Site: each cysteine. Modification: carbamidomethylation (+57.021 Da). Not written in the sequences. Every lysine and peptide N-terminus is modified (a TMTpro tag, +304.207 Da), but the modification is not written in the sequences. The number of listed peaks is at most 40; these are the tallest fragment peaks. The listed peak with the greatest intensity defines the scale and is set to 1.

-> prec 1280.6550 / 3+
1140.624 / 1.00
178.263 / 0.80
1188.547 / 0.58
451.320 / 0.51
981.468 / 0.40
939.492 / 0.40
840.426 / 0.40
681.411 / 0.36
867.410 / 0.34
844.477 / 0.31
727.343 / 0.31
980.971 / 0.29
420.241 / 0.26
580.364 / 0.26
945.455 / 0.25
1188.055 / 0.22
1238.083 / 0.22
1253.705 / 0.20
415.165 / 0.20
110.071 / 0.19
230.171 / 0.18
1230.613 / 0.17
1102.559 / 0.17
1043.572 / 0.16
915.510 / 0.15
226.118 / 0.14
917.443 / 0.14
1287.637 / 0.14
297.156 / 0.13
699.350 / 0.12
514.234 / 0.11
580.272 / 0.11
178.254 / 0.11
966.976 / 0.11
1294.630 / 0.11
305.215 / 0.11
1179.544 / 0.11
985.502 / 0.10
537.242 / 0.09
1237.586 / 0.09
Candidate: DCFIVYQGHHGDVGAPMADVILPGAAYTEK
Est. probability: 99%
Mods: only the fixed ones | Monoisotopic mass: 3838.9308 Da | Mass error: +3.2 ppm | Intensity explained: 84% | Bond coverage: 21 of 29 | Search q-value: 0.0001 | Species: Mus musculus | Observed mass: 3838.943 Da | Residues the ladder does not order: H9-D12, V13-G14, P16-D19, G24-A25
Peak identities:
Imm-H: 110.071
internal GAP: 226.118
internal PGAA: 297.156
intact tag: 305.215
internal PMAD: 415.165
b1: 420.241
y1: 451.320
internal PMADV: 514.234
b2: 580.272
y2: 580.364
y3: 681.411
a3: 699.350
b3: 727.343
b4: 840.426
y4: 844.477
b12(2+): 867.410
y5: 915.510
b5: 939.492
b14(2+): 945.455
b15(2+): 980.971
b15(2+) isotope: 981.468
y7: 1043.572
b6: 1102.559
y8: 1140.624
b19-NH3(2+): 1179.544
b19(2+): 1188.055
b19(2+) isotope: 1188.547
b7: 1230.613
b20(2+): 1237.586
b20(2+) isotope: 1238.083
y9: 1253.705
b8: 1287.637

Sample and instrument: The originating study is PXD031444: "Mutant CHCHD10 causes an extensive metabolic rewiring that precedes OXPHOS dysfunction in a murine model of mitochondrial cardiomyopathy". The biological source of the sample is Mus musculus. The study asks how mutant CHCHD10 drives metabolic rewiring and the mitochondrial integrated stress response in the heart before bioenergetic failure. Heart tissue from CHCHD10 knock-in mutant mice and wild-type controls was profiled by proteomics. Sample details: material: heart. Proteins were subjected to digestion with trypsin. Acquired on Orbitrap Fusion Lumos with HCD.